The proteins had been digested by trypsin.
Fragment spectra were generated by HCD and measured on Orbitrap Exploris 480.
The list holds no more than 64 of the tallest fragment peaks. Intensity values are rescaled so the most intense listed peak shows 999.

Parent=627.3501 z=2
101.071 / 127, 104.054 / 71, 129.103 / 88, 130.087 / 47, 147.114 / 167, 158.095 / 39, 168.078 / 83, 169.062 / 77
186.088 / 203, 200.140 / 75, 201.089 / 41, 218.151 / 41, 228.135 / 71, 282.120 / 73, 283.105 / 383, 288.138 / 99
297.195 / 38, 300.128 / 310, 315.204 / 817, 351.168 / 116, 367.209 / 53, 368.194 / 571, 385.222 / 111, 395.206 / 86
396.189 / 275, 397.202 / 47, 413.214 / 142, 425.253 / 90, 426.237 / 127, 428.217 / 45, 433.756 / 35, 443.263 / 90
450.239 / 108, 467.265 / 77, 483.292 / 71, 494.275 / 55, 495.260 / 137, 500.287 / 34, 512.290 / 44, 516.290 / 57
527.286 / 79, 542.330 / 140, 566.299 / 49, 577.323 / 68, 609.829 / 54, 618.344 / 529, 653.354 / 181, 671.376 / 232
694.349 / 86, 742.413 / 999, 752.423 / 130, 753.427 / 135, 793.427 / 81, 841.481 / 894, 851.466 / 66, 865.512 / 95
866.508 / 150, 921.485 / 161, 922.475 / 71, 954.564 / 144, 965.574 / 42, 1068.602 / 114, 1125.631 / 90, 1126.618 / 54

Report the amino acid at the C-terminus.
Lysine [K].

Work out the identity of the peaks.
y1 +K at 147.114, y2 +A at 218.151, y3 +P at 315.204, y4 +Q at 443.263, y5 +V at 542.330, y6 +E at 671.376, y7 +A at 742.413, y8 +V at 841.481, y9 +I at 954.564, y10 +N at 1068.602, y11 +G at 1125.631, b2 +QG at 186.088, b3 +N at 300.128, b4 +I at 413.214, b5 +V at 512.290, y1-H2O at 129.103, y1-NH3 at 130.087, y2-H2O at 200.140, y3-H2O at 297.195, y4-H2O at 425.253, y4-NH3 at 426.237, b2-H2O at 168.078, b2-NH3 at 169.062, b3-H2O at 282.120, b3-NH3 at 283.105, b4-H2O at 395.206, b4-NH3 at 396.189, b5-H2O at 494.275, b5-NH3 at 495.260, b6-NH3 at 566.299, b7-H2O at 694.349, b8-H2O at 793.427, b9-H2O at 921.485, b9-NH3 at 922.475, a1 at 101.071, a2 at 158.095, a4 at 385.222, parent-H2O^2 at 618.344, int AE at 201.089, int NI at 228.135, int AEVQ at 428.217

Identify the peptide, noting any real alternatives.
1) QGNIVAEVQPAK, probability 99%
Probable co-eluting peptide: VGMVLVHNGVAR, charge 2, m/z 626.36; its peaks: b3 at 288.138, y5 at 516.290, y6 at 653.354, y7 at 752.423